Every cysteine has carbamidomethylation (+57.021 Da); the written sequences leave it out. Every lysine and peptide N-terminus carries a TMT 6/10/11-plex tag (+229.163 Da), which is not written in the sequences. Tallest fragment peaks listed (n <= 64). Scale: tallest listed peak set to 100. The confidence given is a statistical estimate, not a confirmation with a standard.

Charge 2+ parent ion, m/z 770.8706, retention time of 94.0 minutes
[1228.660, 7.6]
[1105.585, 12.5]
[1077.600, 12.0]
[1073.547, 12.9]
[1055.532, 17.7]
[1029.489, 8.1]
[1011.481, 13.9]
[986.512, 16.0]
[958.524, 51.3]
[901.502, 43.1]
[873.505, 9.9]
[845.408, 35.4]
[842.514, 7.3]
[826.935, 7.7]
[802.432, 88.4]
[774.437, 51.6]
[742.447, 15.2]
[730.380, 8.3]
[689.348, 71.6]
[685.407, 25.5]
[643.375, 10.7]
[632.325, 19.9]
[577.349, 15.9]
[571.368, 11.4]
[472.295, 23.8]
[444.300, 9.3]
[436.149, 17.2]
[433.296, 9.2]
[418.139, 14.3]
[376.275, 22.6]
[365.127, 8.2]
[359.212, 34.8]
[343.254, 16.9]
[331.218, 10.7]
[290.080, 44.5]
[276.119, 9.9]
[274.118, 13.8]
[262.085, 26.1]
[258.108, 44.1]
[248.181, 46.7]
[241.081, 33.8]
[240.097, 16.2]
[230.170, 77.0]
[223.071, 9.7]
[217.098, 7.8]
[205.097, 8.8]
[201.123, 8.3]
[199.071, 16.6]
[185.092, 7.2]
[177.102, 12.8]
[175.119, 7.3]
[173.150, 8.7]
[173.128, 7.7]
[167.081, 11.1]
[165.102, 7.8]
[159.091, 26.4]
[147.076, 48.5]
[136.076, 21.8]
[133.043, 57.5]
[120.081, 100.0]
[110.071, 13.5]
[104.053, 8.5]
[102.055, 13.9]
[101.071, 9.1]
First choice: EICGLVGFCEQ (0.99)
Modified residues: only the fixed ones
Formula: C63[13C]4H106N15[15N]O21S2
Calculated mass: 1539.7264 Da
Backbone bonds with an ion: 10 of 10
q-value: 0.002
Neutral mass: 1539.727 Da
Termini: one end was not made by the enzyme
Order not fixed by the main ion series: none
Explained peaks:
101.071,Q immonium
102.055,E immonium
120.081,F immonium
133.043,C(cam) immonium
147.076,y1
177.102,int(GF-CO)
205.097,int(GF)
230.170,cleaved tag
258.108,y2-H2O
262.085,int(CE-CO)
276.119,y2
290.080,int(CE)
331.218,a1
359.212,b1
365.127,int(GFC)
418.139,y3-H2O
436.149,y3
444.300,a2
472.295,b2
632.325,b3
689.348,b4
774.437,a5
802.432,b5
873.505,a6
901.502,b6
958.524,b7
1077.600,a8
1105.585,b8

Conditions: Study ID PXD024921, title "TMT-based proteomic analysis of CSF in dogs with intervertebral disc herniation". The sample analysed here came from Canis lupus familiaris. Recorded for this sample: material: cerebrospinal fluid; multiplexed groups: intervertebral disc herniation and healthy control, with pooled internal standard. Protease: trypsin. What were the spectra measured on? Q Exactive Plus.